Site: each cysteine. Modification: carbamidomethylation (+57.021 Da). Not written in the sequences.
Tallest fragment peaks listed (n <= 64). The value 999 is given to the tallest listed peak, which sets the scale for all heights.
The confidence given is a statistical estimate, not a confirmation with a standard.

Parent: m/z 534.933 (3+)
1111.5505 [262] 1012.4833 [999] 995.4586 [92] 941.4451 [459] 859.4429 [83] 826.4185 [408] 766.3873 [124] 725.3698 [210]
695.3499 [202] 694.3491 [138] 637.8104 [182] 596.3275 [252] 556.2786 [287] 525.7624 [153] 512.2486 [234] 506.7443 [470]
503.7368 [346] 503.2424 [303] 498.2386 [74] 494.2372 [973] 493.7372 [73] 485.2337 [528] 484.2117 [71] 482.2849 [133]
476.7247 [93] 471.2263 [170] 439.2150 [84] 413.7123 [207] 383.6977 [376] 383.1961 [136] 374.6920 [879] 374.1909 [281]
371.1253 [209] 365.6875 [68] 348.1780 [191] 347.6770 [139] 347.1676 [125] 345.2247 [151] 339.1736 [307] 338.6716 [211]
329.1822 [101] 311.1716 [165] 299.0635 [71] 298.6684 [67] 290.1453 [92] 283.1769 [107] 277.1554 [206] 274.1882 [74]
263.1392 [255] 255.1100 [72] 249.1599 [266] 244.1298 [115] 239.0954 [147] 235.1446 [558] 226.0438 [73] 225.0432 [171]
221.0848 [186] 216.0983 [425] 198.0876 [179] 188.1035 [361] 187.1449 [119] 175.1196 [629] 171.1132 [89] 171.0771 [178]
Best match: NTLYVADTENHAVR, 99%
Modifications: none; Intensity explained: 51%; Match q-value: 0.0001; Source protein: Thioredoxin domain-containing protein (CHLRE_13g586050v5, A0A2K3D0R0); Neutral mass: 1601.777 Da
Peak annotations:
int VA: 171.1132
y1: 175.1196
a2: 188.1035
b2-H2O: 198.0876
b2: 216.0983
int YV-CO: 235.1446
int LY-CO: 249.1599
int YV: 263.1392
y2: 274.1882
int LY: 277.1554
y5^2+: 298.6684
b3-H2O: 311.1716
b3: 329.1822
y3: 345.2247
y7^2+: 413.7123
y8^2+: 471.2263
y4: 482.2849
y9^2+: 506.7443
y10^2+: 556.2786
y5: 596.3275
y11^2+: 637.8104
y12^2+: 694.3491
y6: 725.3698
y7: 826.4185
y8: 941.4451
y9-NH3: 995.4586
y9: 1012.4833
y10: 1111.5505

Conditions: Species of origin: Chlamydomonas reinhardtii. Mildly lysed cells crosslinked with DMTMM, thylakoids purified and separated by BN-PAGE; LHL4 bands excised, re-crosslinked, in-gel digested; 180 min LC gradient, Orbitrap Exploris 480, stepped HCD, charge 3-8. Digestion: trypsin. Mass spectrometer: Orbitrap Exploris 480.